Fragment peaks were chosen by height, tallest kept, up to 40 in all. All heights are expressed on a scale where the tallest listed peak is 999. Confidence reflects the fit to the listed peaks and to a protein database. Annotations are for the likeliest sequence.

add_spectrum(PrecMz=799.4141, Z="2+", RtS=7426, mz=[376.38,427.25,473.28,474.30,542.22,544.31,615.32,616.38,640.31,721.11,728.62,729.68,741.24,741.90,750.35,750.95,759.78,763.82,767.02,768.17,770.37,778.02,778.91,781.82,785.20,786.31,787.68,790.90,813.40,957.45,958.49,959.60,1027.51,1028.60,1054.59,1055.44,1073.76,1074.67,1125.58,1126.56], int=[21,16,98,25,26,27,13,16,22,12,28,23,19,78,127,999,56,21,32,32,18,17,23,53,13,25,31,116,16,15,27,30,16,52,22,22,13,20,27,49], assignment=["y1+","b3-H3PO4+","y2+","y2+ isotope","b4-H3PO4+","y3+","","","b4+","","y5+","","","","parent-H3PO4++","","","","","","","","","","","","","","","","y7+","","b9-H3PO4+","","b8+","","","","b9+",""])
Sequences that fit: {"(tmt)-AGS(ph)DTELAAPK(tmt)": "fairly confident, 95%"}
Matched intensity: 21%
Backbone bonds with an ion: 5 of 10
From protein: Fatty acid synthase (Fasn, P12785)
Stretches of unproven order: A1-D4, T5-E6, L7-A8

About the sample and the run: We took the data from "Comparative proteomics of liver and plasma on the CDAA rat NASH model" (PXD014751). Sample from Rattus norvegicus. Conditions of this sample: strain: Han Wistar (RjHan:WI); time: 12 weeks on diet; diet: CDAA and CSAA animals mixed in one TMT plex. Proteins were cut into peptides with trypsin. The measurements used Orbitrap Fusion Lumos as the mass spectrometer and CID for fragmentation. Fragment tolerance: 0.5 m/z.